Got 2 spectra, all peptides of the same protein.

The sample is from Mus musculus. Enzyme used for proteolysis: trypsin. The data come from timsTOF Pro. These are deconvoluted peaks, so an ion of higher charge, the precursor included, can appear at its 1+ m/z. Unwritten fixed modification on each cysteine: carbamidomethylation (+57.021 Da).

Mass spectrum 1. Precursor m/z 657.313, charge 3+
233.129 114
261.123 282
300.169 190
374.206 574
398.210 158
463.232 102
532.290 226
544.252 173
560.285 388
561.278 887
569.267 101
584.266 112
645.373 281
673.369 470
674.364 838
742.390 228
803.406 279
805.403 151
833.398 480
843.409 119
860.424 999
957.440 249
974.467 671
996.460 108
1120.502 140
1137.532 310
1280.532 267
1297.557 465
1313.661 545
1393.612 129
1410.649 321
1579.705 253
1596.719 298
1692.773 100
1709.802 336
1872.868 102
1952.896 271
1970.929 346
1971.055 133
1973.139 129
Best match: PYLWLCYNGEIYNHK
Estimated confidence: confident, 99%
Not ruled out: -
Assignments: 233.129: a2+, 261.123: b2+, 300.169: internal LW, 374.206: b3+, 398.210: y3+, 463.232: internal YLW, 532.290: a4+, 544.252: y4-NH3+, 560.285: b4+, 561.278: y4+, 569.267: y9++, 645.373: a5+, 673.369: b5+, 674.364: y5+, 803.406: y6+, 805.403: a6+, 833.398: b6+, 860.424: y7+, 957.440: y8-NH3+, 974.467: y8+, 996.460: b7+, 1120.502: y9-NH3+, 1137.532: y9+, 1280.532: y10-NH3+, 1297.557: y10+, 1393.612: y11-NH3+, 1410.649: y11+, 1579.705: y12-NH3+, 1596.719: y12+, 1692.773: y13-NH3+, 1709.802: y13+, 1872.868: y14+

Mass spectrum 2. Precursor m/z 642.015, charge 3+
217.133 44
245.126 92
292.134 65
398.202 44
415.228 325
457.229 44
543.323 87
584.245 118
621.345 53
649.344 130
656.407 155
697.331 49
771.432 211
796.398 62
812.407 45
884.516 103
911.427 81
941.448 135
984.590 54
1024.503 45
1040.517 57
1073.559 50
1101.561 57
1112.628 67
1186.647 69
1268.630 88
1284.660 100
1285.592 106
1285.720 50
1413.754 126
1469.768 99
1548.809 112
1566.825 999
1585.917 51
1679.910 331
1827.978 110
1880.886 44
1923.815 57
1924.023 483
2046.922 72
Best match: PFLPGHYEVLDLKPNGK
Estimated confidence: confident, 99%
Not ruled out: -
Assignments: 217.133: a2+, 245.126: b2+, 398.202: y4-NH3+, 415.228: y4+, 457.229: internal EVLD, 543.323: y5+, 584.245: internal PGHYE, 621.345: a6+, 649.344: b6+, 656.407: y6+, 771.432: y7+, 812.407: b7+, 884.516: y8+, 941.448: b8+, 1040.517: b9+, 1112.628: y10+, 1268.630: b11+, 1469.768: y13+, 1548.809: y14-H2O+, 1566.825: y14+, 1679.910: y15+, 1924.023: prec+

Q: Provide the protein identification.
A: Asparagine synthetase [glutamine-hydrolyzing] (Asns, Q61024).

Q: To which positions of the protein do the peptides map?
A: PYLWLCYNGEIYNHK (68-82), PFLPGHYEVLDLKPNGK (179-195).

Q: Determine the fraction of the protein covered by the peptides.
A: The peptides include 32 of the 561 residues of the protein (6%).